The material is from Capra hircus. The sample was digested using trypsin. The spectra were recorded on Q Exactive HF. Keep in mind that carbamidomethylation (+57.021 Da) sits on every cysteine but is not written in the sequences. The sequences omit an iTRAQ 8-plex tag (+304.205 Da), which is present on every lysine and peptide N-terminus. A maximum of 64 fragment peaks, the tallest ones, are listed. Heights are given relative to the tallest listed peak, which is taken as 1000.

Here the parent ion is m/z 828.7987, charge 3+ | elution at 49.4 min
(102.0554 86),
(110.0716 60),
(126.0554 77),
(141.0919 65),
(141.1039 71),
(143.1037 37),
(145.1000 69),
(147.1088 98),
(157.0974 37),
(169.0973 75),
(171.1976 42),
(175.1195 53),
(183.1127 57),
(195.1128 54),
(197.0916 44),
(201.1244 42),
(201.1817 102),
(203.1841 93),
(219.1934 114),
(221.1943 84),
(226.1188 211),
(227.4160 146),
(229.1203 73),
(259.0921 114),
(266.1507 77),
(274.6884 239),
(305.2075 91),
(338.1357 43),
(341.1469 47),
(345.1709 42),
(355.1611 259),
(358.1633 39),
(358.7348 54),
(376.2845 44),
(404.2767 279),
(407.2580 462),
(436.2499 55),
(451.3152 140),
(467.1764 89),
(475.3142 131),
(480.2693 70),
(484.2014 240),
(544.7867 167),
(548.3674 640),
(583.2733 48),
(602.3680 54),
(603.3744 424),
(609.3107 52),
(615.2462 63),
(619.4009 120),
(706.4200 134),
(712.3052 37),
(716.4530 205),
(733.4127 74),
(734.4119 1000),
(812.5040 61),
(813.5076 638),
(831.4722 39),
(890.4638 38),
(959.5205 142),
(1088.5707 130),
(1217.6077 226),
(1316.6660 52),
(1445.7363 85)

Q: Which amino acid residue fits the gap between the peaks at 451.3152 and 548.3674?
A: The gap amounts to 97.0522; the matching residue is proline (P) at residue mass 97.0528.

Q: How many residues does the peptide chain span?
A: 17 residues.

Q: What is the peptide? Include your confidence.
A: VAQMPQEEVELLPPAPK
ID confidence: high, 99%

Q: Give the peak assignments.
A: 451.3152 (y1); 548.3674 (y2); 274.6884 (y2^2); 619.4009 (y3); 716.4530 (y4); 358.7348 (y4^2); 813.5076 (y5); 407.2580 (y5^2); 404.2767 (b1); 475.3142 (b2); 603.3744 (b3); 734.4119 (b4); 831.4722 (b5); 959.5205 (b6); 1088.5707 (b7); 1217.6077 (b8); 1316.6660 (b9); 1445.7363 (b10); 602.3680 (y3-17); 376.2845 (a1); 706.4200 (a4); 169.0973 (int PA); 195.1128 (int PP); 226.1188 (int PQ); 259.0921 (int EE); 266.1507 (int PPA); 355.1611 (int PQE); 484.2014 (int PQEE); 712.3052 (int PQEEVE); 102.0554 (Imm-E)

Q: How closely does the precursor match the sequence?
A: -7.1 ppm, based on a calculated m/z of 828.8046.

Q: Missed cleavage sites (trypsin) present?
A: No.